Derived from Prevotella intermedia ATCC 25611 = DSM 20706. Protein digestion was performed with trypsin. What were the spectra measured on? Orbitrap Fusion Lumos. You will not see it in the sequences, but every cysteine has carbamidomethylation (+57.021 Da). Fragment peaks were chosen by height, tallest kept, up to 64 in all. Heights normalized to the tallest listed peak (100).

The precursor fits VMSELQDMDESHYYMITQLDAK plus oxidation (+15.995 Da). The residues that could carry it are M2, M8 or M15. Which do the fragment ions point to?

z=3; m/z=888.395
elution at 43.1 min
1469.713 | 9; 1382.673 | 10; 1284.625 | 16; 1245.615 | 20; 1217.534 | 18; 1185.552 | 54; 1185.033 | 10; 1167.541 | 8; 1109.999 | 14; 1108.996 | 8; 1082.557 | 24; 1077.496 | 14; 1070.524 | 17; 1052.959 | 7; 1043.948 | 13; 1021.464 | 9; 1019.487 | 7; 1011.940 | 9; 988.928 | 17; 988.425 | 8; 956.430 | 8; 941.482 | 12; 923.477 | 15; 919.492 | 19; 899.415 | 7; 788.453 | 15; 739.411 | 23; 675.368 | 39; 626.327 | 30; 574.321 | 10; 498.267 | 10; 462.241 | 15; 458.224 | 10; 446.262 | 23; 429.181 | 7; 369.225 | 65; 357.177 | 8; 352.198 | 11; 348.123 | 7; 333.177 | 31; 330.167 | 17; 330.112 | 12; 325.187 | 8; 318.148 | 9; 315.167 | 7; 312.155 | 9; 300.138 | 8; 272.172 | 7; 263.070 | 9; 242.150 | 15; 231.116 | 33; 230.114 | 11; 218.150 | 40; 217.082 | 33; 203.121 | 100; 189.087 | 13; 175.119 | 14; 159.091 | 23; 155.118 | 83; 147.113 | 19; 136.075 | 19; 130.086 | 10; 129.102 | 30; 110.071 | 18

Placement on M8 fits b2 at 231.116, b3 at 318.148 and y16++ at 988.425; placement on M2 does not. The fragment evidence, y8 at 919.492, y9 at 1082.557 and y10 at 1245.615, agrees with M8 but not with M15. The modification resides on M8; written in full, VMSELQDM(+15.99)DESHYYMITQLDAK.

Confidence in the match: 0.99
Matched peaks: {"203.121": "a2", "218.150": "y2", "675.368": "y6", "217.082": "SE internal", "231.116": "b2", "333.177": "y3", "129.102": "y1-H2O", "1082.557": "y9", "446.262": "y4", "1245.615": "y10", "919.492": "y8", "136.075": "Y immonium", "147.113": "y1", "110.071": "H immonium", "988.928": "y16++ 13C", "330.167": "SEL internal", "788.453": "y7", "242.150": "LQ internal", "189.087": "SE-CO internal", "1043.948": "y17-NH3++", "330.112": "MSE-H2O internal", "230.114": "TQ internal", "458.224": "SELQ internal", "574.321": "y5", "1382.673": "y11", "130.086": "y1-NH3", "1469.713": "y12", "318.148": "b3", "263.070": "DM(+15.99) internal", "312.155": "SEL-H2O internal", "988.425": "y16++", "300.138": "b3-H2O", "956.430": "y16-CH4SO++", "357.177": "LQD internal", "1108.996": "y18++", "429.181": "b4-H2O", "348.123": "MSE internal", "315.167": "y3-H2O"}